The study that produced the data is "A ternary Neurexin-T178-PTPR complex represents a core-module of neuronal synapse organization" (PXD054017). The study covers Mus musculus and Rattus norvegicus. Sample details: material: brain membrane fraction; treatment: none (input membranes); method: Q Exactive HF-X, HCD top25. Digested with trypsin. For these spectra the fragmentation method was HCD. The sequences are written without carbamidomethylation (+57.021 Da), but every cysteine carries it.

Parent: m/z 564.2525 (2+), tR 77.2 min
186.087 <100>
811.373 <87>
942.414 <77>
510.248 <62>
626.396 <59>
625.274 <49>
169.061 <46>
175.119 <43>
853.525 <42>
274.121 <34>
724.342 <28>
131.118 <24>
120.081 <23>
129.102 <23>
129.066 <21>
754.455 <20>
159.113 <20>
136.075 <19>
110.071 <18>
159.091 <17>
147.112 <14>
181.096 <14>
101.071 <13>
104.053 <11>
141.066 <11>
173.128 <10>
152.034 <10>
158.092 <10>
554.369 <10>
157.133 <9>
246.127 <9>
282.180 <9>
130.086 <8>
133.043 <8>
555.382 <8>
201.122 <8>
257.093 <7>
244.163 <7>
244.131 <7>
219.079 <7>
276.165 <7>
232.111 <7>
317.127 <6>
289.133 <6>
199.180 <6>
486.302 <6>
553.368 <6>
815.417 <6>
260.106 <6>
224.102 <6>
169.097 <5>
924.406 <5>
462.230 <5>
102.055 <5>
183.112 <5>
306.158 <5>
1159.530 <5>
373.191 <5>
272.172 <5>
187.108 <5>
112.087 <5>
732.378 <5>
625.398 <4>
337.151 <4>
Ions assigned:
- 101.071: immonium Q
- 104.053: immonium M
- 112.087: immonium R-NH3
- 120.081: immonium F
- 158.092: a(2)
- 159.113: int SV-CO
- 169.061: b(2)-NH3
- 169.097: int SV-H2O
- 175.119: y(1)
- 186.087: b(2)
- 187.108: int SV
- 219.079: int MS
- 232.111: int QM-CO
- 260.106: int QM
- 289.133: a(3)
- 306.158: y(2)
- 317.127: b(3)
- 510.248: y(4)
- 625.274: y(5)
- 724.342: y(6)
- 811.373: y(7)
- 924.406: y(8)-H2O
- 942.414: y(8)
Candidates: {"GQMSVDGFMR": "very strong, 99%"}
Elemental formula: C46H74N14O15S2; Calculated mass: 1126.4899 Da; Precursor error: +0.4 ppm; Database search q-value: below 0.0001; Observed mass: 1126.490 Da